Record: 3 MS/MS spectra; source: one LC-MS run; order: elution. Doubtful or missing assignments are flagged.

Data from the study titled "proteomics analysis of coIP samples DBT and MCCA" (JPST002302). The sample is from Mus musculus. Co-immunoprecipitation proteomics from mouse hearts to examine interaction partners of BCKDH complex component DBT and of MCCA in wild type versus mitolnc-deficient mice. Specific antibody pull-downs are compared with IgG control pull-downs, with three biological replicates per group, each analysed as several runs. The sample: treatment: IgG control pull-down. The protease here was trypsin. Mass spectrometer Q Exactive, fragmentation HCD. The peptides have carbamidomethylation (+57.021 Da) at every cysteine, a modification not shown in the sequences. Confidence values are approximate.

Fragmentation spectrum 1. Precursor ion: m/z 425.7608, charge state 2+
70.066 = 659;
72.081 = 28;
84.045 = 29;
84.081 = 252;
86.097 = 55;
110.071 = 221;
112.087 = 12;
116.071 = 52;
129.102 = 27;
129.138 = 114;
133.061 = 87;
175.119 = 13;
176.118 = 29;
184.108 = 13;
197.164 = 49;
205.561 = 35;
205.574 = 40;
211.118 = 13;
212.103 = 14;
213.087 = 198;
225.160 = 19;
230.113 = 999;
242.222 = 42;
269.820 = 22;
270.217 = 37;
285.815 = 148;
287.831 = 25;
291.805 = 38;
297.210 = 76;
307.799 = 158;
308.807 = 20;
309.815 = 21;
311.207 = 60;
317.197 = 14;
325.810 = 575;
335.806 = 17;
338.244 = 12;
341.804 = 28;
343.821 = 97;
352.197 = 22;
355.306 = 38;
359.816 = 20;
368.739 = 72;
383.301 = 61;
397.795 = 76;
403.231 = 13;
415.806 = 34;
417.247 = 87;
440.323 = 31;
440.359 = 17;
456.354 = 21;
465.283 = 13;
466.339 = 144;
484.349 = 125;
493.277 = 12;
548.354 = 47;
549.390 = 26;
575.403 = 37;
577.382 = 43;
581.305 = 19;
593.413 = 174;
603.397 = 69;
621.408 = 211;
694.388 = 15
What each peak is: -
Best match: none found

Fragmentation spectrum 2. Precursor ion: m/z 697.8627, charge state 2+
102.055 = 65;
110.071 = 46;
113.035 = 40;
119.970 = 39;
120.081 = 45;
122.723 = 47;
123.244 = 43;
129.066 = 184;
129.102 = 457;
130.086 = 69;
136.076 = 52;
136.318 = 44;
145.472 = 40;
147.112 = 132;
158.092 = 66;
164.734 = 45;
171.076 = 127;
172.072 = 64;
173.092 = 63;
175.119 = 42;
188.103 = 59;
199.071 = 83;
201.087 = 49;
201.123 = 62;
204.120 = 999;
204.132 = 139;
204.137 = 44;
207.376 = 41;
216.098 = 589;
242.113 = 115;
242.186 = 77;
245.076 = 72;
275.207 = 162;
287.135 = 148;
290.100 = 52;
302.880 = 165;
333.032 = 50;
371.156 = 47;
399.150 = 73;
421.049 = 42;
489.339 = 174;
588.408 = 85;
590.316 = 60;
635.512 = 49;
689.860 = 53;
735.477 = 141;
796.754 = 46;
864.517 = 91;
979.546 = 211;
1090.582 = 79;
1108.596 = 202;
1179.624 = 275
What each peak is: -
Best match: not identified

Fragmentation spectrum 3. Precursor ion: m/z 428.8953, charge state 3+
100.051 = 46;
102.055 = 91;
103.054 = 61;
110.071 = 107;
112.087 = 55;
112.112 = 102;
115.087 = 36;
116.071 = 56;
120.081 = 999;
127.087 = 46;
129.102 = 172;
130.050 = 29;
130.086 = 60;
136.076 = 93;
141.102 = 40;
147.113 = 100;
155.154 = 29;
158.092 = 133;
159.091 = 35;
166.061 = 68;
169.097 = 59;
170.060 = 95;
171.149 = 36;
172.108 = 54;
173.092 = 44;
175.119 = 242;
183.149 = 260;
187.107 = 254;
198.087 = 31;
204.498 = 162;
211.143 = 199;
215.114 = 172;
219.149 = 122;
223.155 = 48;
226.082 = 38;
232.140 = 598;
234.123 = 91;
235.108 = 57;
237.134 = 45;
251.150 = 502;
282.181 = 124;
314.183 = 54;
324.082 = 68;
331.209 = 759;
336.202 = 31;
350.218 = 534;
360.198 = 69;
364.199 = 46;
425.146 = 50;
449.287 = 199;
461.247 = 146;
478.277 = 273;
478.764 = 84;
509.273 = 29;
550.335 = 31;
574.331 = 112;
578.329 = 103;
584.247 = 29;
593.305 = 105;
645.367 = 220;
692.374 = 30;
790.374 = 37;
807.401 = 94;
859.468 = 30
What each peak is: 102.055 is E immonium; 110.071 is H immonium; 112.087 is R-NH3 immonium; 120.081 is F immonium; 158.092 is y1-NH3; 175.119 is y1; 215.114 is y2-NH3; 223.155 is a2; 232.140 is y2; 237.134 is internal-HV; 251.150 is b2; 314.183 is y3-NH3; 331.209 is y3; 336.202 is internal-HVV; 350.218 is b3; 449.287 is b4; 461.247 is y4-NH3; 478.277 is y4; 550.335 is a5; 578.329 is b5; 593.305 is y5; 692.374 is b6; 790.374 is b7-NH3; 807.401 is b7
Best match: LHVVENDFVGR 0.99
Monoisotopic mass: 1283.6622 Da; Precursor mass error: +1.4 ppm; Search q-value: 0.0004; Protein: Plakophilin-2 (Pkp2, Q9CQ73); Order taken from the database: L1-H2